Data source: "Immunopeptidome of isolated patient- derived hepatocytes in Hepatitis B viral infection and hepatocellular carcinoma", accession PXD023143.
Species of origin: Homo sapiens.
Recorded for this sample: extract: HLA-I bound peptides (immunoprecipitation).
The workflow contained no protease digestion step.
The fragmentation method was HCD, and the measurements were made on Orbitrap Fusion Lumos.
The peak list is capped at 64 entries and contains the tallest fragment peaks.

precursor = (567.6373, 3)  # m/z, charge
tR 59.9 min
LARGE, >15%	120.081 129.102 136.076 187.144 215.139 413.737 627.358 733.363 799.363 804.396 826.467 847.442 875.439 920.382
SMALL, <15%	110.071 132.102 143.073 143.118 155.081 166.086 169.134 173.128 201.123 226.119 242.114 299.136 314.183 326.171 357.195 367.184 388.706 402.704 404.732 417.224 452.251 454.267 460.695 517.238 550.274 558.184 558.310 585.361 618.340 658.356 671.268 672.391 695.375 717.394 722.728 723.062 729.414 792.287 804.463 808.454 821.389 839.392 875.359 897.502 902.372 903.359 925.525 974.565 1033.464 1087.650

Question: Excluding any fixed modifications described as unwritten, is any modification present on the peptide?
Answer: No reportable modification.

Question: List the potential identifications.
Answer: FRVSQDAAPGSPLDKL
Confidence: 99%

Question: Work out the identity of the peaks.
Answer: 826.467 y8; 875.439 b8; 413.737 y8²⁺; 804.396 b7; 733.363 b6; 120.081 imm F; 847.442 a8; 585.361 y5; 729.414 y7; 367.184 b6²⁺; 402.704 b7²⁺; 132.102 y1; 242.114 internal-PGS; 454.267 internal-PLDK; 808.454 y8-H2O; 672.391 y6; 326.171 internal-PLD; 618.340 b5; 897.502 y9; 404.732 y8-H2O²⁺; 226.119 internal-APG; 452.251 internal-PGSPL